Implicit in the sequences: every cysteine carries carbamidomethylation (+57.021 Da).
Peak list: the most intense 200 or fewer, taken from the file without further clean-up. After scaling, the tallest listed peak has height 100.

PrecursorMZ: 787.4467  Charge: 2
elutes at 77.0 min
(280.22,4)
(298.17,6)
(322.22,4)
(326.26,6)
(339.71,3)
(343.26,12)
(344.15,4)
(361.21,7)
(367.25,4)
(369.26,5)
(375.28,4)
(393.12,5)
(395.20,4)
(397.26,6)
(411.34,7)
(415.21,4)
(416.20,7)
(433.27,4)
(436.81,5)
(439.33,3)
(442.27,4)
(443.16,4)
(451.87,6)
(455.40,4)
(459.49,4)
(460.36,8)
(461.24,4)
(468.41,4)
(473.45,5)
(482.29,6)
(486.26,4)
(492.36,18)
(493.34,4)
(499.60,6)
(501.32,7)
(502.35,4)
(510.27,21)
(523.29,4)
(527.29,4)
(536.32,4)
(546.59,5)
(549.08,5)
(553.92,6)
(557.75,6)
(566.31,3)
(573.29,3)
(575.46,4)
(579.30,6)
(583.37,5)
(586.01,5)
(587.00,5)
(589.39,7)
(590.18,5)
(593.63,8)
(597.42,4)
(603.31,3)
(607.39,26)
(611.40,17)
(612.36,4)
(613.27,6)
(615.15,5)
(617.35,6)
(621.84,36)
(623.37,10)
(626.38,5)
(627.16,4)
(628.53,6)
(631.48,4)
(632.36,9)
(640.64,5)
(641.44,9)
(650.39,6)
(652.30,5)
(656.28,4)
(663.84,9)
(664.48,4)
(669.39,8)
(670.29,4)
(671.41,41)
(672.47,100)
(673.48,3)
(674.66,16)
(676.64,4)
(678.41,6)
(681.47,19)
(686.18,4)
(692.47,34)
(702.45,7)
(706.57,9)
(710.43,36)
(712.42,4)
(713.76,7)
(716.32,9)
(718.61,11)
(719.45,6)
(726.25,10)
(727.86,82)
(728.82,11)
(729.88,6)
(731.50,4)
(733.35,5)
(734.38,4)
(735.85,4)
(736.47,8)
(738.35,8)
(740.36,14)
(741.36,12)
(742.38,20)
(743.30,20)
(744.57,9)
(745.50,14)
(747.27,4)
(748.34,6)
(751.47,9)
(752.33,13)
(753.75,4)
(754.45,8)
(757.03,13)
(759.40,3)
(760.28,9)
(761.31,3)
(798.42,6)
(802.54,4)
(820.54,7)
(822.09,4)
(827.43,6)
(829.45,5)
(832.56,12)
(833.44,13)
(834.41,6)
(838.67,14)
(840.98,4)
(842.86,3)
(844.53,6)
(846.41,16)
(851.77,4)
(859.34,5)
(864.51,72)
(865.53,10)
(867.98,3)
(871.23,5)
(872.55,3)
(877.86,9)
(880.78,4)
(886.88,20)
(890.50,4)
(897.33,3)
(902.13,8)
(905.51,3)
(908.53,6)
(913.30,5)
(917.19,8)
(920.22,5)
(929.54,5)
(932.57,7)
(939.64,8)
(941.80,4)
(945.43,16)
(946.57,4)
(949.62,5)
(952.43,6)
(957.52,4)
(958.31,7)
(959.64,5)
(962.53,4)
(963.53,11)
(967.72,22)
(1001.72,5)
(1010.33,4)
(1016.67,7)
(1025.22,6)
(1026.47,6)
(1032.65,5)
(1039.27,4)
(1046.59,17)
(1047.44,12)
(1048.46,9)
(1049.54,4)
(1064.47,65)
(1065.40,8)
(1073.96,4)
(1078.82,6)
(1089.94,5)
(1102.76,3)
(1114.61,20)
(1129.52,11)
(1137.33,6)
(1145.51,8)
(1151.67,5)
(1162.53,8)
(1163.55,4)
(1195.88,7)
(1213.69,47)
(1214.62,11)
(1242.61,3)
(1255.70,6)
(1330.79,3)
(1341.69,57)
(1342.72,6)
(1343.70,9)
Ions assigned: 361.21 y3, 411.34 b4, 442.27 y4-H2O, 460.36 y4, 482.29 a5, 492.36 b5-H2O, 493.34 b5-H2O M+1, 510.27 b5, 583.37 a6, 589.39 y5-H2O, 607.39 y5, 611.40 b6, 612.36 b6 M+1, 692.47 b7-H2O, 710.43 b7, 736.47 y6, 820.54 b8-H2O, 846.41 y7-H2O, 864.51 y7, 865.53 y7 M+1, 963.53 y8, 1046.59 y9-H2O, 1047.44 y9-H2O M+1, 1064.47 y9, 1065.40 y9 M+1, 1114.61 b10, 1213.69 b11, 1214.62 b11 M+1, 1341.69 b12, 1342.72 b12 M+1, 1343.70 y12-H2O
Ranked matches:
  VLPTVTVQEFVQLT	0.99
Calculated mass: 1572.8763 Da
Precursor mass error: +1.6 ppm
Intensity explained: 31%
Bonds covered: 9 of 13
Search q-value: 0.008
Organism: Trypanosoma cruzi
Precursor neutral mass: 1572.879 Da
Termini: one end was not made by the enzyme
Order not shown by the fragments: V1-T4, L13-T14

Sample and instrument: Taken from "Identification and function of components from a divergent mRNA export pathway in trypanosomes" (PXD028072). Taxon: Trypanosoma cruzi Dm28c. Experimental condition: strain: Dm28c; treatment: pull-down bait TcSub2. Digestion was done with trypsin. The mass spectrometer was LTQ Orbitrap XL ETD. MS2 resolution: low (0.5 m/z tolerance).